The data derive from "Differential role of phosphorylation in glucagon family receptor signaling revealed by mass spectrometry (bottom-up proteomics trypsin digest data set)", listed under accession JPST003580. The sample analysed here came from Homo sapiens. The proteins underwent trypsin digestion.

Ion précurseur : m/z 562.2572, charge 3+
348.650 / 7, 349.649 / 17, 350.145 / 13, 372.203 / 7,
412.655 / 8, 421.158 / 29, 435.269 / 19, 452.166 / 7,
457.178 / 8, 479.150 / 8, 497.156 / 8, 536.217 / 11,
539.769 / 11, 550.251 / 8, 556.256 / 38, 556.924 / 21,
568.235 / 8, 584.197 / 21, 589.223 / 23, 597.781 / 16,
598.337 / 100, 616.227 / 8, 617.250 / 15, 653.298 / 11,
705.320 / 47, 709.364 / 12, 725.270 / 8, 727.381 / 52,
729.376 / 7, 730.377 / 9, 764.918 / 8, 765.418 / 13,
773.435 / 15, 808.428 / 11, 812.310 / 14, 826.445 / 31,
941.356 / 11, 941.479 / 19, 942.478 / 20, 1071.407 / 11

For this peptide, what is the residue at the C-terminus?
That is arginine (R).

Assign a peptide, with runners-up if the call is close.
QFSEDHDVEYFLR
Assignment confidence: 0.99
Lower-ranked matches: nothing close

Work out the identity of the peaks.
b7-H2O²⁺ 421.158; y3 435.269; y8²⁺ 539.769; parent-H2O³⁺ 556.256; b5-H2O 589.223; y4 598.337; b10-NH3²⁺ 617.250; y10-NH3²⁺ 653.298; y11²⁺ 705.320; y5-H2O 709.364; y5 727.381; y6-H2O 808.428; y6 826.445; b8-NH3 941.356; y7 941.479; y7 iso1 942.478